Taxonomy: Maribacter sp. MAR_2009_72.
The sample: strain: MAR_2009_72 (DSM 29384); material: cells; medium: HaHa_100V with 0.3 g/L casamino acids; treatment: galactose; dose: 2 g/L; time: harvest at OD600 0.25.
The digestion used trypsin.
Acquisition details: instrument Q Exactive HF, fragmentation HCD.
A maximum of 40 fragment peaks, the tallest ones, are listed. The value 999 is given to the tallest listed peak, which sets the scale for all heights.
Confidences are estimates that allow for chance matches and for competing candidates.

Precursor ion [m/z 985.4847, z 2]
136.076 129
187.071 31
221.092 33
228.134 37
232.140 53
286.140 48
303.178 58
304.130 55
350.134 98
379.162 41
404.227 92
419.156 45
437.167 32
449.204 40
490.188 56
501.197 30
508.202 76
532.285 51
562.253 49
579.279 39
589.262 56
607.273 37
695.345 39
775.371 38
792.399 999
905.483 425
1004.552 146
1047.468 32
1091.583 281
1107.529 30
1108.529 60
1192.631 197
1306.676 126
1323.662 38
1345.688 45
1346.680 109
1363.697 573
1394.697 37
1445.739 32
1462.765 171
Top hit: ASYGEVGNTSVLPYQTAGR
Probability: 99%
Lower-ranked matches: n/a
Molecular formula: C85H132N24O30; Monoisotopic mass: 1968.9541 Da; Mass error: +0.4 ppm; Share of listed intensity explained: 93%; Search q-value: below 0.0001; Measured neutral mass: 1968.955 Da
Peak labels: immonium Y = 136.076 | internal-GE = 187.071 | internal-YG = 221.092 | y2 = 232.140 | internal-GEV = 286.140 | y3 = 303.178 | b3-H2O = 304.130 | internal-YGE = 350.134 | b4 = 379.162 | y4 = 404.227 | internal-SYGE = 437.167 | internal-YGEV = 449.204 | b5-H2O = 490.188 | b5 = 508.202 | y5 = 532.285 | a6 = 579.279 | b6-H2O = 589.262 | b6 = 607.273 | y6 = 695.345 | y7-NH3 = 775.371 | y7 = 792.399 | y8 = 905.483 | y9 = 1004.552 | b11-H2O = 1047.468 | y10 = 1091.583 | y11 = 1192.631 | y12 = 1306.676 | y13-H2O = 1345.688 | y13-NH3 = 1346.680 | y13 = 1363.697 | y14-NH3 = 1445.739 | y14 = 1462.765